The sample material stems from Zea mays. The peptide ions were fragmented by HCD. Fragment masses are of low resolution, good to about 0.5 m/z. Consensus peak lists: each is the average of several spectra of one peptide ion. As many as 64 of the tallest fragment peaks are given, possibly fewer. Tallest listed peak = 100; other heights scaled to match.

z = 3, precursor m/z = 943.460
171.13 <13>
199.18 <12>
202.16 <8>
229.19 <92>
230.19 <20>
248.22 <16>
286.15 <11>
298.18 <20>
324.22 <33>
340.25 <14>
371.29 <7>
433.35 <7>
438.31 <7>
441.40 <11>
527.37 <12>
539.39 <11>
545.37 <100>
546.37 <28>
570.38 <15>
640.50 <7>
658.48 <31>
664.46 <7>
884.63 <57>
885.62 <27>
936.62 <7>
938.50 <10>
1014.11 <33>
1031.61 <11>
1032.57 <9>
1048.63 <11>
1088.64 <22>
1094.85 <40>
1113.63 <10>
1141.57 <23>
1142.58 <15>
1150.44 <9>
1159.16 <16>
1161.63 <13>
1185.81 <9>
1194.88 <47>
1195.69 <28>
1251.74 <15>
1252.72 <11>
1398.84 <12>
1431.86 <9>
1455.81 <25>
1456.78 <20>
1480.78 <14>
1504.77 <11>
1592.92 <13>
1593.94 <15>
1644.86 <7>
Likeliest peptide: EVLVAEYPGMFHGFYGFPELPEATK
Certainty: 99%
Modifications: none
Molecular formula: C135H190N28O37S
Theoretical neutral mass: 2827.3567 Da
Matched intensity: 66%
Cleavages seen: 14 of 24
Stretches of unproven order: E1-V2, L3-V4, Y7-F11, P18-E19, P21-A23, T24-K25
Ion assignments:
| m/z | ion |
|---|---|
| 248.22 | y2 |
| 545.37 | y5 |
| 658.48 | y6 |
| 884.63 | y8 |
| 1031.61 | y9 |
| 1088.64 | y10 |
| 1251.74 | y11 |
| 1398.84 | y12 |
| 1455.81 | y13 |
| 1592.92 | y14 |
| 1094.85 | y19²⁺ |
| 1159.16 | y20²⁺ |
| 1194.88 | y21²⁺ |
| 229.19 | b2 |
| 441.40 | b4 |
| 527.37 | y5-H2O |
| 640.50 | y6-H2O |
| 1185.81 | y21-H2O²⁺ |
| 324.22 | b3-H2O |
| 546.37 | y5 iso1 |
| 885.62 | y8 iso1 |
| 1032.57 | y9 iso1 |
| 1252.72 | y11 iso1 |
| 1456.78 | y13 iso1 |
| 1593.94 | y14 iso1 |